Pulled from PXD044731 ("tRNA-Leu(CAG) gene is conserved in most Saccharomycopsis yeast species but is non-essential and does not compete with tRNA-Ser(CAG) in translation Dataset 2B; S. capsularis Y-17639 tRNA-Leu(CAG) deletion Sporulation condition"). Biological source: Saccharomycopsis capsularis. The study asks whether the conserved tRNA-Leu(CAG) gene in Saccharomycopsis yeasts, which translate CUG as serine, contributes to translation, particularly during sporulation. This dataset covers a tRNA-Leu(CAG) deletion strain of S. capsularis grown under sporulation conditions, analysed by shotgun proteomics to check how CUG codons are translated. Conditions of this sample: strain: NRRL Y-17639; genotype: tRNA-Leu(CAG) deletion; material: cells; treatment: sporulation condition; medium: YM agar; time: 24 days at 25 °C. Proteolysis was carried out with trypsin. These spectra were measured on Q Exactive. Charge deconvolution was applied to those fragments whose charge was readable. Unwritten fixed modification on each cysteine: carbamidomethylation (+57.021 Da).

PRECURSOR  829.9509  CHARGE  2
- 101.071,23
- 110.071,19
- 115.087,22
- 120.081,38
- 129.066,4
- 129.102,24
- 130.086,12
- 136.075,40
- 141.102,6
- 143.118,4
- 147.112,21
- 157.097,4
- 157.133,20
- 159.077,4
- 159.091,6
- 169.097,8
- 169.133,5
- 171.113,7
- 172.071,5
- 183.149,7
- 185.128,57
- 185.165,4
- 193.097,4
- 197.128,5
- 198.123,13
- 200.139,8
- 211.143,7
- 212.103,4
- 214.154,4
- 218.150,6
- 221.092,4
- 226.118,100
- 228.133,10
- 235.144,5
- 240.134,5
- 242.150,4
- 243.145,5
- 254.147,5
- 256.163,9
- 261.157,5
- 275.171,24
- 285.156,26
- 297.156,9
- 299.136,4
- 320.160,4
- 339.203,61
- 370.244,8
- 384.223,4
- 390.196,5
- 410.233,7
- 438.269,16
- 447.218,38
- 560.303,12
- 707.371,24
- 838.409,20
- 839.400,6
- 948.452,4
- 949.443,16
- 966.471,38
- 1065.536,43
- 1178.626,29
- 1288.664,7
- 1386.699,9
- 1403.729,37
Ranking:
- LAAPQLVQMFIGDGAK, 0.99
PTMs: none | Molecular formula: C75H123N19O21S | Monoisotopic mass: 1657.8862 Da | Backbone bonds with an ion: 13 of 15 | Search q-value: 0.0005 | Protein match: 26S proteasome regulatory subunit 6A (DASC09_052740, A0AAV5QTW8) | Location: 256-271 | Precursor neutral mass: 1657.887 Da
Ions assigned:
226.12 → int(PQ)
339.20 → int(PQL)
185.13 → b2
1065.54 → y10
966.47 → y9
120.08 → Imm-F
447.22 → y5
1403.73 → y13
1178.63 → y11
275.17 → y3
129.10 → y1-H2O
707.37 → y7
101.07 → Imm-Q
147.11 → y1
157.13 → a2
838.41 → y8
438.27 → int(PQLV)
949.44 → y9-NH3
198.12 → int(PQ-CO)
560.30 → y6
130.09 → y1-NH3
228.13 → int(VQ)
1386.70 → y13-NH3
297.16 → int(APQ)
256.16 → b3
169.10 → int(AP)
200.14 → y2-H2O
1288.66 → y12-H2O
171.11 → int(IG)
141.10 → int(AP-CO)
218.15 → y2
240.13 → int(AAP)
261.16 → int(FI)
390.20 → y4
143.12 → int(IG-CO)
242.15 → int(QL)
214.15 → int(QL-CO)
948.45 → y9-H2O
129.07 → int(GA)